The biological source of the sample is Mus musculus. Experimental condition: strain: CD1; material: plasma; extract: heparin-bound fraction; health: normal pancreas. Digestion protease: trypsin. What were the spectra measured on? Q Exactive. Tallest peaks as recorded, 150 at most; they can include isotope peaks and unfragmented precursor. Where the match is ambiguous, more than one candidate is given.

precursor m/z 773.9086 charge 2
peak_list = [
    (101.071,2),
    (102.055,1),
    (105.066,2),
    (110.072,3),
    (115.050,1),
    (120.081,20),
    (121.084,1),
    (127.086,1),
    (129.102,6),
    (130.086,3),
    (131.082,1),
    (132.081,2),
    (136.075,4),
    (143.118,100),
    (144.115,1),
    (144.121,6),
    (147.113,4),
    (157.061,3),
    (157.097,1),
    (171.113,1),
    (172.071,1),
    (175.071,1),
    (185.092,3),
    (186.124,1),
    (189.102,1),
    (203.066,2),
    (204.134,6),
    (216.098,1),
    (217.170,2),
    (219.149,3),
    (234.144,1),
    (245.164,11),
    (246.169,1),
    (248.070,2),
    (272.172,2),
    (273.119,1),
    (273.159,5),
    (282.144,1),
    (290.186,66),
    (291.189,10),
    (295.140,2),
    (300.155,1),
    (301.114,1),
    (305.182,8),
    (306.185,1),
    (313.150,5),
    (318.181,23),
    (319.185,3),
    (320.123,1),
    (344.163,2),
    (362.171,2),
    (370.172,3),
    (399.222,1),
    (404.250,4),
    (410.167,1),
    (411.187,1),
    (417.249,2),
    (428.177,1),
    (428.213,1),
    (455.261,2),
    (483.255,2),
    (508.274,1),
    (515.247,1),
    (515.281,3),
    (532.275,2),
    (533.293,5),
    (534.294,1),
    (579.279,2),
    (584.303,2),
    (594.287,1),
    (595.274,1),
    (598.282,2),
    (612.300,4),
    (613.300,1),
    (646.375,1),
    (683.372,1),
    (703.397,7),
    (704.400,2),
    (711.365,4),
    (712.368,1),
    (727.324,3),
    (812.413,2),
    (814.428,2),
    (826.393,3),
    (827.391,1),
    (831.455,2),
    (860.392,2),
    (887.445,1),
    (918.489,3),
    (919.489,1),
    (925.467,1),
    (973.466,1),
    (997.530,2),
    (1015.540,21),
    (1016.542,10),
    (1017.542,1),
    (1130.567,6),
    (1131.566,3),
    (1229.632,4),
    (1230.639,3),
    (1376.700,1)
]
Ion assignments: 147.113 y1, 204.134 y2, 305.182 y3, 404.250 y4, 533.293 y5, 646.375 y6, 703.397 y7, 831.455 y8, 918.489 y9, 1015.540 y10, 508.274 y10++, 1130.567 y11, 1229.632 y12, 1376.700 y13, 171.113 b1, 318.181 b2, 417.249 b3, 532.275 b4, 129.102 y1-H2O, 130.086 y1-NH3, 186.124 y2-H2O, 515.281 y5-H2O, 814.428 y8-NH3, 997.530 y10-H2O, 143.118 a1, 290.186 a2, 157.097 int. PS-CO, 185.092 int. PS, 216.098 int. SQ, 273.119 int. SQG, 282.144 int. GLE-H2O, 295.140 int. PSQ-H2O, 300.155 int. GLE, 313.150 int. PSQ, 362.171 int. FVD, 370.172 int. PSQG, 399.222 int. GLEV, 428.177 int. DPSQ, 428.213 int. QGLE, 483.255 int. PSQGL, 612.300 int. PSQGLE, 101.071 imm(Q), 102.055 imm(E), 120.081 imm(F), 121.084 imm(F) M+1, 144.121 a1 M+1, 291.189 a2 M+1, 306.185 y3 M+1, 319.185 b2 M+1, 534.294 y5 M+1, 613.300 int. PSQGLE M+1, 704.400 y7 M+1, 919.489 y9 M+1, 1016.542 y10 M+1, 1017.542 y10 M+2, 1131.566 y11 M+1, 1230.639 y12 M+1
Best hit: [Carbamidomethyl]-LFVDPSQGLEVTGK, strong
Modified residues: carbamidomethylation on the N-terminus | Calculated mass: 1545.8039 Da | Matched intensity: 81% | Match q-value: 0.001 | Organism: Mus musculus